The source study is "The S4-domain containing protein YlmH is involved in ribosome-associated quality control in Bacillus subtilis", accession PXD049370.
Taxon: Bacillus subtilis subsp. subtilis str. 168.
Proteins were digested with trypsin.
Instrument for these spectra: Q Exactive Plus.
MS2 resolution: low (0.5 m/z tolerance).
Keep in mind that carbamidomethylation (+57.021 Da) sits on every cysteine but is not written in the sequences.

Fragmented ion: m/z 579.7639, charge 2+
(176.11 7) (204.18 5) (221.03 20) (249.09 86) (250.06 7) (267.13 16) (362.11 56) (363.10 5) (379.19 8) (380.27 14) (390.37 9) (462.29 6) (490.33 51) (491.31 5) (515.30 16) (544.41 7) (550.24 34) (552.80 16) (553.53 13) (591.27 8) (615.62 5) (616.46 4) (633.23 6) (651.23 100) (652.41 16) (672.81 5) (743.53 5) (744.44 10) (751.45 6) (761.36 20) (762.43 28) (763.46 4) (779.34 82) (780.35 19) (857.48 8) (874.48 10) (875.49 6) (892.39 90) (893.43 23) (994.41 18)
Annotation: y4 550.24 | y5 651.23 | y6 779.34 | y7 892.39 | y8(2+) 515.30 | b2 267.13 | b3 380.27 | y5-18 633.23 | y6-18 761.36 | y7-18 874.48 | b2-18 249.09 | b3-18 362.11 | b4-18 490.33 | b5-18 591.27 | b6-18 751.45 | b8-18 994.41 | y6(2+) or y3 390.37 | b3-18 iso1 363.10 | y5 iso1 652.41 | y6 iso1 780.35 | y7 iso1 893.43
Proposed peptides:
* EHLQTCNEK [99%]
Modifications: only the fixed ones | Calculated monoisotopic mass: 1157.5135 Da | Precursor error: -0.2 ppm | Backbone bonds with an ion: 5 of 8 | Residues whose order the peaks leave open: C6-K9